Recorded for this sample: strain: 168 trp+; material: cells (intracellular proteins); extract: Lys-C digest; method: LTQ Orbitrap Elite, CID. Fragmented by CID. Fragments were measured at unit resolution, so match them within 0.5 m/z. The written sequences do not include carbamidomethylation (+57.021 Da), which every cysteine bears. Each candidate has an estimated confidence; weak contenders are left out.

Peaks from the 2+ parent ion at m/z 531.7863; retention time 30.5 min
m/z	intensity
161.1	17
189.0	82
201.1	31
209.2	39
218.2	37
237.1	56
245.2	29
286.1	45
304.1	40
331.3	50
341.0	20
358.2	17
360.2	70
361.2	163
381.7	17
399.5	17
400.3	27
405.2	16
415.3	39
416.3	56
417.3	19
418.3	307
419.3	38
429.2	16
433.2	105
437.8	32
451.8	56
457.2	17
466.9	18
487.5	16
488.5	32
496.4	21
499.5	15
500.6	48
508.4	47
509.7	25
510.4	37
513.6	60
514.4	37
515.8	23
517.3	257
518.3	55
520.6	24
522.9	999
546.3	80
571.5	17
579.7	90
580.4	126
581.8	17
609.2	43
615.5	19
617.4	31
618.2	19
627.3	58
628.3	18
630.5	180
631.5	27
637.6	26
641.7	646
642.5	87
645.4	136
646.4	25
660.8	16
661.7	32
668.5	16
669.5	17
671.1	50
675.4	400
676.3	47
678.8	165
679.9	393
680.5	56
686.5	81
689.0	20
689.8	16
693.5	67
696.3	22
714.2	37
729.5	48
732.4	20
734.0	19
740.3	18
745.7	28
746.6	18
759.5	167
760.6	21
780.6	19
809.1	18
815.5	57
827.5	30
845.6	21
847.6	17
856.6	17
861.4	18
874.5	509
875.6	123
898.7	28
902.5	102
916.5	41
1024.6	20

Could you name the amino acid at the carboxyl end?
The residue is lysine (K).

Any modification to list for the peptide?
No, none to report.

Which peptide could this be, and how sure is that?
STDELVSLAK - 99%

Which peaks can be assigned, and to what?
b2 189.0 | y2-NH3 201.1 | y2 218.2 | b3-H2O 286.1 | b3 304.1 | y3 331.3 | y4-H2O 400.3 | b4-H2O 415.3 | y4 418.3 | y4 13C 419.3 | b4 433.2 | y8^2 437.8 | y5 517.3 | parent-H2O^2 522.9 | b5 546.3 | b6-H2O 627.3 | b6-H2O 13C 628.3 | y6 630.5 | y6 13C 631.5 | b6 645.4 | b6 13C 646.4 | b7 732.4 | y7 759.5 | y7 13C 760.6 | b8-H2O 827.5 | b8 845.6 | y8 874.5 | y8 13C 875.6 | b9 916.5